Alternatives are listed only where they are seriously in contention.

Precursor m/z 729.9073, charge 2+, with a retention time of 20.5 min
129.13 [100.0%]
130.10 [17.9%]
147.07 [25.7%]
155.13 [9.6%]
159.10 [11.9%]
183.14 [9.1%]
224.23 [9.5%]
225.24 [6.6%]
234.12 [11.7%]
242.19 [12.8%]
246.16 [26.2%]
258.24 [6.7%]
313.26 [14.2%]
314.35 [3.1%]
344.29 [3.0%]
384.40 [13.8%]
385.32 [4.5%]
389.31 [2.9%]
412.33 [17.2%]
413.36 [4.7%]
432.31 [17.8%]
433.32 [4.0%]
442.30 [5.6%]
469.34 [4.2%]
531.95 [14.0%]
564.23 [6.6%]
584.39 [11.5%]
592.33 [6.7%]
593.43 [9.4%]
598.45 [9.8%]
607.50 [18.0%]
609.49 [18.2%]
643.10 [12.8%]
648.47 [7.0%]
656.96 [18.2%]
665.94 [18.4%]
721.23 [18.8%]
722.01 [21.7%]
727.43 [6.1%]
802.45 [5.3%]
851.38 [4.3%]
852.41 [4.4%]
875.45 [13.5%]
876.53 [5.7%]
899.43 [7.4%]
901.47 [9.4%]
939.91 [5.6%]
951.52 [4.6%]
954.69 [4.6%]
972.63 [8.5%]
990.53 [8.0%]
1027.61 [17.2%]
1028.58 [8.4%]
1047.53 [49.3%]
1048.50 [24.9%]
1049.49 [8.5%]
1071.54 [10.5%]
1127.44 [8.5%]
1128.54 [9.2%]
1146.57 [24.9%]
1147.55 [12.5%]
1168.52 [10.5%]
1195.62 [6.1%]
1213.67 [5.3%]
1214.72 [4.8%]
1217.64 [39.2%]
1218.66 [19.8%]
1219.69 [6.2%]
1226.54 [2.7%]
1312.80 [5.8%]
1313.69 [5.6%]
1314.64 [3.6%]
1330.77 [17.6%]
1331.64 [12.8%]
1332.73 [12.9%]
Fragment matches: y(1) 147.07, y(2) 246.16, y(3) 432.31, y(7) 875.45, y(8) 990.53, y(9) 1047.53, y(10) 1146.57, y(11) 1217.64, y(11)++ 609.49, y(12) 1330.77, y(12)++ 665.94, b(2) 242.19, b(3) 313.26, b(4) 412.33, b(5) 469.34, b(6) 584.39, b(9) 899.43, b(10) 1027.61, b(11) 1213.67, b(11)++ 607.50, y(1)-H2O 129.13, b(2)-H2O 224.23, b(11)-H2O 1195.62, a(4) 384.40, b(12)++ or y(12)-H2O++ 656.96, precursor-H2O++ 721.23, imm(W) 159.10, b(4) isotope 413.36, y(3) isotope 433.32, y(7) isotope 876.53, b(10) isotope 1028.58, y(9) isotope 1048.50, y(10) isotope 1147.55, b(11) isotope 1214.72, y(11) isotope 1218.66, y(12) isotope 1331.64
Best match: KLAVGDNNSKWVK
Reliability: secure, 99%
Other candidates: none
Modified residues: none; Chemical formula: C65H107N19O19; Bond coverage: 10 of 12; Source protein: Ras GTPase-activating-like protein IQGAP1 (IQGAP1, P46940); Species: Homo sapiens; Neutral mass: 1457.800 Da; Stretches of unproven order: N7-S9

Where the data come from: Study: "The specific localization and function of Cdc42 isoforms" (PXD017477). In terms of species, the sample is from Homo sapiens. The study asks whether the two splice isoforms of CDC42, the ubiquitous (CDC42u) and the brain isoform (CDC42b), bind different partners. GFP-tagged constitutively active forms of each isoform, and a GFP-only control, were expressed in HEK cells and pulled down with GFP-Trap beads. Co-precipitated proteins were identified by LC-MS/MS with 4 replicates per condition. The digesting enzyme was trypsin. MS/MS on Orbitrap Fusion, fragmentation by HCD. Fragments were measured at unit resolution, so match them within 0.5 m/z.